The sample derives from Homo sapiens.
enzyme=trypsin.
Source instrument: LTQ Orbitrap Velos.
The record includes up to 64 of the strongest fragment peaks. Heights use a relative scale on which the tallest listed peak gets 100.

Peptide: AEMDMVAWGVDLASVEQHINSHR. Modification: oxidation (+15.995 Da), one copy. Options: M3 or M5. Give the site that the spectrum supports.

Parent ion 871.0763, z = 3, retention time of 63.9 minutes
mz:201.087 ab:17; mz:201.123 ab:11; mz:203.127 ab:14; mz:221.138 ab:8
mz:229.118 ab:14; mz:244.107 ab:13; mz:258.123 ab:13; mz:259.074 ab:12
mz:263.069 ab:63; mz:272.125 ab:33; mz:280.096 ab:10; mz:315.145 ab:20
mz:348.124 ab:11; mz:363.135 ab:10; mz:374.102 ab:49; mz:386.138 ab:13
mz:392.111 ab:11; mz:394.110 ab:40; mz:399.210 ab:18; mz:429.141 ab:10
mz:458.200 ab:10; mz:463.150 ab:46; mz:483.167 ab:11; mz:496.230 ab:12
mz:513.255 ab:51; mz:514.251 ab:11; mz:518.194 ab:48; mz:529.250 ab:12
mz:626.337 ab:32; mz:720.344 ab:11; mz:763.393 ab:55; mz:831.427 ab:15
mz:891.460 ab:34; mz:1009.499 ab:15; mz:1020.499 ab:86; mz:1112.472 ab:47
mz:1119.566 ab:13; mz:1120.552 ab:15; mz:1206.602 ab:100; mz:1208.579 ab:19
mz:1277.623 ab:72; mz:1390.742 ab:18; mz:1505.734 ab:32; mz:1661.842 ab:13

The modification is assigned to M3: AEM[Oxidation]DMVAWGVDLASVEQHINSHR. b3 at 348.124 and b4 at 463.150 will fit M3 but will not fit M5.

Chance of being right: 90%
Peak annotations: [(399.210, "y3 +SHR"), (513.255, "y4 +N"), (626.337, "y5 +I"), (763.393, "y6 +H"), (891.460, "y7 +Q"), (1020.499, "y8 +E"), (1119.566, "y9 +V"), (1206.602, "y10 +S"), (1277.623, "y11 +A"), (1505.734, "y13 +DL"), (1661.842, "y15 +GV"), (831.427, "y15^2"), (201.087, "b2 +AE"), (348.124, "b3 +M[Oxidation]"), (463.150, "b4 +D"), (496.230, "y4-NH3"), (201.123, "int. DL-CO"), (229.118, "int. DL"), (244.107, "int. WG"), (258.123, "int. AW"), (263.069, "int. M[Oxidation]D"), (272.125, "int. GVD"), (315.145, "int. AWG"), (374.102, "int. EM[Oxidation]D-H2O"), (392.111, "int. EM[Oxidation]D"), (394.110, "int. M[Oxidation]DM")]